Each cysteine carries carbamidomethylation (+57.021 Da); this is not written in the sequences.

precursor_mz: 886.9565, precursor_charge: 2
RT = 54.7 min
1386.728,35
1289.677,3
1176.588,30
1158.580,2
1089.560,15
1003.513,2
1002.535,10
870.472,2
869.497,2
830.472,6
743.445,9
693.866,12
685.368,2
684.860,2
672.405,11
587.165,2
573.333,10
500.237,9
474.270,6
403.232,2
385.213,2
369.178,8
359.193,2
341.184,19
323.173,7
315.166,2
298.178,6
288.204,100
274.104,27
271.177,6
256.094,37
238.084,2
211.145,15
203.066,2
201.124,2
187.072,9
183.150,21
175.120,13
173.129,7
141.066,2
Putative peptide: ADSIPLSSDGSAVVADLR (confidence 99%)
Modifications: none | Elemental formula: C74H125N21O29 | Calculated mass: 1771.8952 Da | Protein match: Small RNA 2'-O-methyltransferase (HENMT1, Q5T8I9) | Residues: 367-384 | Organism: Homo sapiens | Precursor neutral mass: 1771.898 Da
Annotation: {"SI-CO internal": 173.129, "y1": 175.120, "IP-CO internal": 183.150, "b2": 187.072, "SI internal": 201.124, "DS internal": 203.066, "IP internal": 211.145, "b3-H2O": 256.094, "y2-NH3": 271.177, "b3": 274.104, "y2": 288.204, "SIP internal": 298.178, "GSAV internal": 315.166, "b4-H2O": 369.178, "PLSS internal": 385.213, "y3": 403.232, "y4": 474.270, "PLSSD internal": 500.237, "y5": 573.333, "y6": 672.405, "y14-H2O²⁺": 684.860, "y14-H2O²⁺ M+1": 685.368, "y14²⁺": 693.866, "y7": 743.445, "y8": 830.472, "y9-H2O": 869.497, "y9-NH3": 870.472, "y10": 1002.535, "y11": 1089.560, "y12-H2O": 1158.580, "y12": 1176.588, "y13": 1289.677, "y14": 1386.728}

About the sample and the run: This one is from Homo sapiens. Ion dissociation was performed by HCD.